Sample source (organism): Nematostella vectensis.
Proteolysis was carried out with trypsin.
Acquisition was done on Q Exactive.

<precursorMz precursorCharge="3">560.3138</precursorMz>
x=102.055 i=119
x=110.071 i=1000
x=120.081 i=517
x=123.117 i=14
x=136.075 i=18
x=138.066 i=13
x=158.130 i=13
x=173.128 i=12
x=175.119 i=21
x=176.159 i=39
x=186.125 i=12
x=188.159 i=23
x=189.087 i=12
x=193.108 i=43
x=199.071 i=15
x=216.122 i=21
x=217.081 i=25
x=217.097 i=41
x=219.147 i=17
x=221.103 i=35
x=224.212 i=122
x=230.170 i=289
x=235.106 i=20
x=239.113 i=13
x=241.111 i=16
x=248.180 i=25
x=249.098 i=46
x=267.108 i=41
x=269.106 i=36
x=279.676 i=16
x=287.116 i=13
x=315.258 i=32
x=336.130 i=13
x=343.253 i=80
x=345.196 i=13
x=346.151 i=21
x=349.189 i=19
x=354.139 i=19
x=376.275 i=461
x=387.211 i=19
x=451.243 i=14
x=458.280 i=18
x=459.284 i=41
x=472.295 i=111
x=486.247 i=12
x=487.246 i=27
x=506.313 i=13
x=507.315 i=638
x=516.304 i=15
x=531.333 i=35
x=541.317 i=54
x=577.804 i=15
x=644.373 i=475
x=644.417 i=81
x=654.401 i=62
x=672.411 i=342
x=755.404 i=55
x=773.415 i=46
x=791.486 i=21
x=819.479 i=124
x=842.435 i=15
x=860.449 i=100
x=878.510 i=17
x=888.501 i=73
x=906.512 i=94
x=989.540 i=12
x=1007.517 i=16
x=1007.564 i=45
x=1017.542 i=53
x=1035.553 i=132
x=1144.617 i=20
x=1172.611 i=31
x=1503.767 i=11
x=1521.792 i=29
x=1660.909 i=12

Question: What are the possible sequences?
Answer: [TMT6plex]-LESIFSEHMK[TMT6plex], 99%

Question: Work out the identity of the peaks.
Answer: imm E 102.055 | imm H 110.071 | imm F 120.081 | int. ES-CO 189.087 | int. ES-H2O 199.071 | int. ES 217.081 | int. FS-H2O 217.097 | cleaved tag 230.170 | int. FS 235.106 | int. EH-CO 239.113 | int. HM-CO 241.111 | int. EH-H2O 249.098 | int. EH 267.108 | int. HM 269.106 | a1 315.258 | int. SEH-H2O 336.130 | b1 343.253 | int. SEH 354.139 | y1 376.275 | y4^2 387.211 | b2 472.295 | y2 507.315 | a3 531.333 | b3-H2O 541.317 | b8-H2O^2 577.804 | y3 644.373 | a4 644.417 | b4-H2O 654.401 | b4 672.411 | y4-H2O 755.404 | y4 773.415 | a5 791.486 | b5 819.479 | y5-H2O 842.435 | y5 860.449 | b6-H2O 888.501 | b6 906.512 | y6 1007.517 | a7 1007.564 | b7-H2O 1017.542 | b7 1035.553 | a8 1144.617 | b8 1172.611

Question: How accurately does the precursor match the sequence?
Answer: Calculated m/z: 560.3128; error: +1.8 ppm.